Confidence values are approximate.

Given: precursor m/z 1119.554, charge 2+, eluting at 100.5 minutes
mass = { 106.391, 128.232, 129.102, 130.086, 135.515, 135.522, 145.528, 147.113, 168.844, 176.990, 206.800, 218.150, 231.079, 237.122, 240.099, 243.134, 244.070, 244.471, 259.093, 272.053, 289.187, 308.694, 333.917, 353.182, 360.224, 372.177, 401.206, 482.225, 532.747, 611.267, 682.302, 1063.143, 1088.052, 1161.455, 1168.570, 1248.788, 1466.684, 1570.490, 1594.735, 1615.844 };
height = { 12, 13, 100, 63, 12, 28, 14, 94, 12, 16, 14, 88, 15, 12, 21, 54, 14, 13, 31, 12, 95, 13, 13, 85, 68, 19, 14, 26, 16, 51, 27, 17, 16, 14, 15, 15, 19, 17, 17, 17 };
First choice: [Gln->pyro-Glu]-QQLEEALNAAREEEGNLAAAK
Confidence in the match: high, 99%
Molecular formula: C93H152N28O36; Share of listed intensity explained: 69%; Backbone bonds with an ion: 10 of 20; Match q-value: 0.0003; Source protein: Cingulin (Cgn, A0A5F8MPT6); Taxon: Mus musculus; Precursor neutral mass: 2237.093 Da
Labelled peaks:
129.102 → y1-H2O
289.187 → y3
147.113 → y1
218.150 → y2
353.182 → b3
360.224 → y4
130.086 → y1-NH3
243.134 → int LE
611.267 → b5
259.093 → int EE
682.302 → b6
482.225 → b4
240.099 → b2
372.177 → int LEE
1594.735 → b14

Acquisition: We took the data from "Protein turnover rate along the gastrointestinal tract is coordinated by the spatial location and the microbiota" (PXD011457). The sample is from Mus musculus. The sample: fraction: SAX fraction pH 3. Protease used: trypsin. Dissociation method: HCD.